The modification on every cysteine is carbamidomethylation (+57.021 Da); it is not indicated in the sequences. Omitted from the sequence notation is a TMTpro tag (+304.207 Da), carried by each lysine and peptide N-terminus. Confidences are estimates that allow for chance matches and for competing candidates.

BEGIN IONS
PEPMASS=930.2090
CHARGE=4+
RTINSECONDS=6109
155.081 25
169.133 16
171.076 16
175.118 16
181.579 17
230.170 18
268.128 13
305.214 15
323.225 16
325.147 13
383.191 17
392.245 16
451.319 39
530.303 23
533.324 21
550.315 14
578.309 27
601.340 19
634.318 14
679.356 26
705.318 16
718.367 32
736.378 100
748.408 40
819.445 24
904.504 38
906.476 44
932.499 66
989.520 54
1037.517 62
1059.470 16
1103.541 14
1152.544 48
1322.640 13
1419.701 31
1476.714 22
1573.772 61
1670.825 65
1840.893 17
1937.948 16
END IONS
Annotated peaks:
m/z 155.081: internal GP
m/z 171.076: internal GP[+15.9949]
m/z 175.118: y1
m/z 268.128: internal P[+15.9949]GP
m/z 305.214: intact tag
m/z 325.147: internal GPP[+15.9949]G
m/z 383.191: internal VGP[+15.9949]P[+15.9949]
m/z 392.245: b1
m/z 530.303: y5
m/z 550.315: a3
m/z 578.309: b3
m/z 601.340: y6
m/z 679.356: b4
m/z 718.367: b5-H2O
m/z 736.378: b5
m/z 748.408: y7
m/z 819.445: y8
m/z 904.504: a7
m/z 906.476: y9
m/z 932.499: b7
m/z 989.520: b8
m/z 1037.517: y10
m/z 1152.544: y11
m/z 1322.640: y13
m/z 1419.701: y14
m/z 1476.714: y15
m/z 1573.772: y16
m/z 1670.825: y17
m/z 1840.893: y19
m/z 1937.948: y20
Proposed peptides:
1. SGETGPVGP[+15.9949]P[+15.9949]GSP[+15.9949]GPPGPP[+15.9949]GPPGPGIDMSAFAGLGQR (20%)
2. SGETGPVGPP[+15.9949]GSP[+15.9949]GP[+15.9949]PGPP[+15.9949]GPPGPGIDMSAFAGLGQR (15%)
3. SGETGPVGP[+15.9949]PGSP[+15.9949]GPP[+15.9949]GPP[+15.9949]GPPGPGIDMSAFAGLGQR (15%)
4. SGETGPVGPPGSP[+15.9949]GP[+15.9949]P[+15.9949]GPP[+15.9949]GPPGPGIDMSAFAGLGQR (15%)
Neutral mass: 3716.807 Da

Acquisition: Sample source (organism): Mus musculus. Recorded for this sample: material: chondrocytes; extract: total protein (unenriched); fraction: 02. The digest was prepared with trypsin. MS instrument: Orbitrap Fusion Lumos.